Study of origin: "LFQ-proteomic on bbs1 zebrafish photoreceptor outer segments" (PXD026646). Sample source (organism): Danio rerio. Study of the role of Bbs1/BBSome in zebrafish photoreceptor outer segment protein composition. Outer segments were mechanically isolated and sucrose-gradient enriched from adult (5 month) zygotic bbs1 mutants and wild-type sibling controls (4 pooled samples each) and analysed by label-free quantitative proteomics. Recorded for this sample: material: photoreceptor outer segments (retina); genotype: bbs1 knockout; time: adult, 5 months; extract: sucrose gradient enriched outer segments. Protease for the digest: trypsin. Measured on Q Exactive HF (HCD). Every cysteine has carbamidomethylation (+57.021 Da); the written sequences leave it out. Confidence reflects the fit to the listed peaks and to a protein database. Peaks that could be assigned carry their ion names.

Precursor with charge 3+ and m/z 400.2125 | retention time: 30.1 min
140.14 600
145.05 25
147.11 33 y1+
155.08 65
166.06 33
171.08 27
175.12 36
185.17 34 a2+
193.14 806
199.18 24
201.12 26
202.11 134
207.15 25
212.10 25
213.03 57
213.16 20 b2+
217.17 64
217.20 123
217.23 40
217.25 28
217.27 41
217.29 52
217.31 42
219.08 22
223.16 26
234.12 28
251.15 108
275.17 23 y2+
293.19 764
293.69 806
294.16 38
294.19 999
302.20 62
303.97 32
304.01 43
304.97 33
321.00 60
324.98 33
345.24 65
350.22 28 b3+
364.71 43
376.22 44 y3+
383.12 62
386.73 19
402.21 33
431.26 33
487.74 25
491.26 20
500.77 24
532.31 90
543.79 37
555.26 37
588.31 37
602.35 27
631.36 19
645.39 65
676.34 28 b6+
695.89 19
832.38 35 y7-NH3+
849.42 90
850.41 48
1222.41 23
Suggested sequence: VLHPDNFTQK
Confidence: 0.90
Theoretical neutral mass: 1197.6142 Da | Mass error: +1.2 ppm | Intensity explained: 4% | Backbone bonds with an ion: 6 of 9